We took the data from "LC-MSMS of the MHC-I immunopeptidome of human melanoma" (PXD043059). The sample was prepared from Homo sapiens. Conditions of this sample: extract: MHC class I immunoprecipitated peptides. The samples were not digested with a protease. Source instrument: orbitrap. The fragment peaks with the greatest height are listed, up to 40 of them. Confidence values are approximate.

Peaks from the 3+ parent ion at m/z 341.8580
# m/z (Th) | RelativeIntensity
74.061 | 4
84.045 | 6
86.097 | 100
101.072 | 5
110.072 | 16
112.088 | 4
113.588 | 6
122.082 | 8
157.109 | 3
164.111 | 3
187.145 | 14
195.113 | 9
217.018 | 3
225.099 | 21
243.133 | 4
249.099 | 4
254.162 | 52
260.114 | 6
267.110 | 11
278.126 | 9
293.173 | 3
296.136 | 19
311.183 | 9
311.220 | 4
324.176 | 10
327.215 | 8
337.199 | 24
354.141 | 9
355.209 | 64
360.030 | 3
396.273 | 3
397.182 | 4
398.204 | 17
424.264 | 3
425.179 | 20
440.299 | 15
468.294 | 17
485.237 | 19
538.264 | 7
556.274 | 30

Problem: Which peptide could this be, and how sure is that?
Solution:
* RPTIASHEL - 0.99

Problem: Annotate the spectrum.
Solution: 74.061 (immonium T), 84.045 (immonium E-H2O), 86.097 (immonium L/I), 110.072 (immonium H), 112.088 (immonium R-NH3), 225.099 (int. SH), 243.133 (y2-H2O), 249.099 (int. HE-H2O), 254.162 (b2), 267.110 (int. HE), 278.126 (int. ASH-H2O), 296.136 (int. ASH), 327.215 (a3), 337.199 (b3-H2O), 354.141 (int. SHE), 355.209 (b3), 398.204 (y3), 425.179 (int. ASHE), 440.299 (a4), 468.294 (b4), 485.237 (y4), 538.264 (y5-H2O), 556.274 (y5)